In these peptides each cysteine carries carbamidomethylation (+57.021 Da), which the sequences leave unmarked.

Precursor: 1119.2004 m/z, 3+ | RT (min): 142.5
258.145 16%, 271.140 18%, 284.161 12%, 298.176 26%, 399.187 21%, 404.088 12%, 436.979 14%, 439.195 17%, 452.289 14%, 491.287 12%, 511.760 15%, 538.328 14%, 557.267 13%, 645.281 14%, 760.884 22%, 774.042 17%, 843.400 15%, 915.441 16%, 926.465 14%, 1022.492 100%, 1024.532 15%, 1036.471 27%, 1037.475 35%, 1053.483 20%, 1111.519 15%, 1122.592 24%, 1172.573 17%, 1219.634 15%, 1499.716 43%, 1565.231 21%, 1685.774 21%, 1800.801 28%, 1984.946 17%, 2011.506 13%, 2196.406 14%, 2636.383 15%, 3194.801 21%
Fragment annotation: 1172.573 y10, 1499.716 y13 +PTE, 1685.774 y15 +GE, 843.400 y15^2+, 1800.801 y16 +D, 1984.946 y18 +AI, 271.140 b3 +AAQ, 439.195 b5-NH3
Match: AAQANLCIGDMILAIDGEPTETMTHLEAQNK
How sure: 60%
Measured neutral mass: 3354.579 Da

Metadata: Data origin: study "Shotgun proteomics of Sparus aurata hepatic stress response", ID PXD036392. Species of origin: Sparus aurata. The sample: material: liver; trial: overcrowding; time: 54 days. enzyme=trypsin. Data acquired on Q Exactive.